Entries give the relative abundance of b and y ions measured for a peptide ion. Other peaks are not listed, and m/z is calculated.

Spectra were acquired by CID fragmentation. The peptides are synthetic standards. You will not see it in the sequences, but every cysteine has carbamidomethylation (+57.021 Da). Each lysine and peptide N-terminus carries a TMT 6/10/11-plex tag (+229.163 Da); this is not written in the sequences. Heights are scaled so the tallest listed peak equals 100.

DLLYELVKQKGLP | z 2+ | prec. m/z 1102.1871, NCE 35
345.197, 3 "b1"
458.281, 2 "b2"
571.365, 5 "b3"
643.434, 2 "y4"
670.955, 1 "y8²⁺"
734.429, 3 "b4"
735.476, 2 "y9²⁺"
771.493, 2 "y5"
817.008, 2 "y10²⁺"
863.471, 9 "b5"
873.550, 1 "y11²⁺"
930.092, 13 "y12²⁺"
959.603, 16 "b10²⁺"
976.555, 8 "b6"
988.113, 24 "b11²⁺"
1044.655, 100 "b12²⁺"
1075.624, 6 "b7"
1128.750, 8 "y6"
1227.819, 4 "y7"
1340.903, 4 "y8"
1432.882, 4 "b8"
1469.946, 2 "y9"
1560.940, 3 "b9"
1633.009, 3 "y10"
1859.177, 1 "y12"
1975.219, 1 "b11"

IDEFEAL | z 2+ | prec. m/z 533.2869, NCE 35
203.139, 22 "y2"
332.182, 2 "y3"
458.281, 2 "b2"
587.324, 7 "b3"
734.392, 15 "b4"
863.435, 100 "b5"
934.472, 71 "b6"

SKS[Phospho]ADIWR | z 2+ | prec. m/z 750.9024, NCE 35
361.198, 10 "y2"
456.751, 6 "b4²⁺"
474.282, 100 "y3"
514.265, 2 "b5²⁺"
570.807, 2 "b6²⁺"
589.309, 9 "y4"
660.346, 34 "y5"
663.847, 10 "b7²⁺"
674.460, 16 "b2"
827.345, 7 "y6"
912.496, 4 "b4"
1027.523, 49 "b5"
1140.607, 8 "b6"
1326.686, 9 "b7"

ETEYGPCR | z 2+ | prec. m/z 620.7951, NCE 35
175.119, 1 "y1"
335.150, 2 "y2"
359.213, 19 "b1"
391.169, 2 "y6²⁺"
432.202, 6 "y3"
441.692, 4 "y7²⁺"
460.260, 12 "b2"
489.224, 15 "y4"
589.303, 100 "b3"
652.287, 77 "y5"
752.366, 41 "b4"
781.330, 11 "y6"
809.388, 54 "b5"
882.377, 30 "y7"
906.441, 4 "b6"
1066.471, 16 "b7"

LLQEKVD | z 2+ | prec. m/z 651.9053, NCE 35
343.254, 11 "b1"
456.338, 9 "b2"
535.852, 40 "b5²⁺"
584.397, 10 "b3"
585.387, 100 "b6²⁺"
590.371, 9 "y3"
713.440, 9 "b4"
719.414, 6 "y4"
847.472, 8 "y5"
960.556, 17 "y6"

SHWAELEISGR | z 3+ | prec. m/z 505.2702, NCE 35
175.119, 1 "y1"
227.634, 1 "b2²⁺"
232.140, 5 "y2"
317.202, 1 "b1"
319.172, 21 "y3"
320.674, 39 "b3²⁺"
337.695, 3 "y6²⁺"
356.192, 59 "b4²⁺"
420.714, 100 "b5²⁺"
432.257, 47 "y4"
454.261, 54 "b2"
477.256, 58 "b6²⁺"
530.775, 9 "y9²⁺"
541.777, 67 "b7²⁺"
561.299, 55 "y5"
598.319, 11 "b8²⁺"
599.304, 2 "y10²⁺"
640.340, 6 "b3"
641.835, 6 "b9²⁺"
674.383, 40 "y6"
711.378, 7 "b4"
803.426, 40 "y7"
840.420, 6 "b5"
874.463, 17 "y8"

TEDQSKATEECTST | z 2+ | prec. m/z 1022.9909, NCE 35
331.218, 4 "b1"
460.260, 10 "b2"
468.176, 3 "y4"
575.287, 100 "b3"
609.840, 4 "b7²⁺"
660.364, 23 "b8²⁺"
703.346, 16 "b4"
724.885, 42 "b9²⁺"
726.261, 11 "y6"
789.407, 90 "b10²⁺"
790.378, 18 "b5"
827.309, 11 "y7"
857.886, 2 "y13²⁺"
869.422, 63 "b11²⁺"
898.346, 14 "y8"
919.946, 47 "b12²⁺"
963.462, 47 "b13²⁺"
1147.636, 8 "b6"
1218.673, 12 "b7"
1255.604, 2 "y9"
1319.721, 6 "b8"
1342.636, 5 "y10"
1448.763, 13 "b9"
1470.694, 25 "y11"
1577.806, 6 "b10"
1585.721, 7 "y12"
1737.837, 2 "b11"

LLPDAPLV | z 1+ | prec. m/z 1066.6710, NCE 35
328.223, 2 "y3"
343.254, 11 "b1"
456.338, 39 "b2"
611.340, 11 "y6"
668.418, 100 "b4"
724.424, 12 "y7"
739.455, 62 "b5"
836.508, 4 "b6"
949.592, 23 "b7"

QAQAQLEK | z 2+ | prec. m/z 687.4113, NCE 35
358.229, 56 "b1"
376.276, 80 "y1"
429.266, 40 "b2"
473.282, 8 "y6²⁺"
505.318, 48 "y2"
557.324, 74 "b3"
618.402, 46 "y3"
628.362, 54 "b4"
746.461, 36 "y4"
756.420, 38 "b5"
817.498, 56 "y5"
869.504, 28 "b6"
945.557, 34 "y6"
998.547, 62 "b7"
1016.594, 100 "y7"

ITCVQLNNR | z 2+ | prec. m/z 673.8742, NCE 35
289.162, 3 "y2"
343.254, 35 "b1"
403.205, 6 "y3"
444.302, 13 "b2"
516.289, 10 "y4"
604.333, 22 "b3"
644.347, 15 "y5"
703.401, 24 "b4"
743.416, 14 "y6"
831.460, 46 "b5"
903.447, 23 "y7"
944.544, 28 "b6"
1004.494, 100 "y8"
1058.587, 16 "b7"
1172.630, 17 "b8"

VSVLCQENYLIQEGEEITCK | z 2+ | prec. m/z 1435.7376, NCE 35
416.271, 4 "b2"
515.339, 12 "b3"
536.306, 14 "y2"
628.423, 17 "b4"
637.354, 32 "y3"
750.438, 17 "y4"
788.454, 18 "b5"
879.481, 14 "y5"
916.512, 16 "b6"
977.985, 1 "y14²⁺"
1008.523, 7 "y6"
1042.014, 2 "y15²⁺"
1045.555, 41 "b7"
1065.545, 79 "y7"
1159.598, 38 "b8"
1178.572, 3 "y17²⁺"
1194.587, 38 "y8"
1228.106, 2 "y18²⁺"
1271.622, 2 "y19²⁺"
1322.646, 100 "y9"
1435.730, 8 "y10"
1548.814, 100 "y11"
1676.888, 18 "b12"
1711.877, 14 "y12"
1805.931, 21 "b13"
1825.920, 22 "y13"
1862.952, 1 "b14"
1954.963, 7 "y14"
1991.995, 5 "b15"

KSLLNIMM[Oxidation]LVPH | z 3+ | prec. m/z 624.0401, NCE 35
253.130, 15 "y2"
450.818, 1 "b4²⁺"
507.839, 2 "b5²⁺"
564.381, 4 "b6²⁺"
629.901, 7 "b7²⁺"
703.419, 32 "b8²⁺"
759.961, 74 "b9²⁺"
809.495, 100 "b10²⁺"
858.022, 2 "b11²⁺"

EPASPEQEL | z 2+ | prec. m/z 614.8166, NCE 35
261.145, 14 "y2"
359.213, 100 "b1"
389.203, 17 "y3"
456.266, 11 "b2"
518.246, 6 "y4"
527.303, 89 "b3"
702.330, 42 "y6"
840.430, 33 "b6"
870.420, 42 "y8"
968.489, 53 "b7"
1097.531, 6 "b8"

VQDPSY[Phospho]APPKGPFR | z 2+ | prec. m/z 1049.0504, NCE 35
329.239, 6 "b1"
419.240, 1 "y3"
457.297, 10 "b2"
476.262, 8 "y4"
572.324, 100 "b3"
714.866, 6 "y10²⁺"
756.409, 2 "b5"
763.392, 7 "y11²⁺"
811.423, 2 "b10²⁺"
820.905, 3 "y12²⁺"
833.519, 1 "y5"
888.460, 2 "b12²⁺"
930.572, 6 "y6"
961.995, 8 "b13²⁺"
1027.625, 32 "y7"
1070.476, 13 "b7"
1098.662, 8 "y8"
1341.692, 2 "y9"
1428.724, 20 "y10"
1525.777, 80 "y11"
1621.839, 5 "b10"
1640.803, 4 "y12"
1922.982, 1 "b13"